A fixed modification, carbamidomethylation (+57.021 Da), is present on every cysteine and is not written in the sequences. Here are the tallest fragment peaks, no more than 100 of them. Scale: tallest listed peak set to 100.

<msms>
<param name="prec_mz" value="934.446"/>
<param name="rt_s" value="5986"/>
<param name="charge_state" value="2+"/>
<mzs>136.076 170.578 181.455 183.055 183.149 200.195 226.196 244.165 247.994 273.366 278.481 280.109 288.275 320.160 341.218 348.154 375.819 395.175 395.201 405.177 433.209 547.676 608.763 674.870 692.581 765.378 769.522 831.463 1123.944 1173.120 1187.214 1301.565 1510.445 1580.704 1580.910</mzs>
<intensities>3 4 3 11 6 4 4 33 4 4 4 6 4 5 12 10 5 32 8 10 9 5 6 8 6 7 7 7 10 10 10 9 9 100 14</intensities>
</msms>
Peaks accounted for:
mz,ion
244.17,y2 +PK
765.38,y7
348.15,b3 +[Acetyl]-SAF
405.18,b4 +G
320.16,a3
Candidate: [Acetyl]-SAFGLDLDELTSAFDPK
Conf.: strong
Calculated monoisotopic mass: 1866.8887 Da
Backbone bonds with an ion: 4 of 16
Neutral mass: 1866.877 Da
Residues the ladder does not order: S1-F3, L5-L10, T11-D15, P16-K17

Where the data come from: Taxonomy: Schistosoma mansoni. Dissected worm fragments were sonicated, denatured with RapiGest, reduced, alkylated and trypsin-digested; 700 ng of peptides per run were separated over a 90 min gradient on a Q Exactive HF in positive mode with Top16 DDA. Digestion protease: trypsin. Acquisition instrument: Q Exactive HF.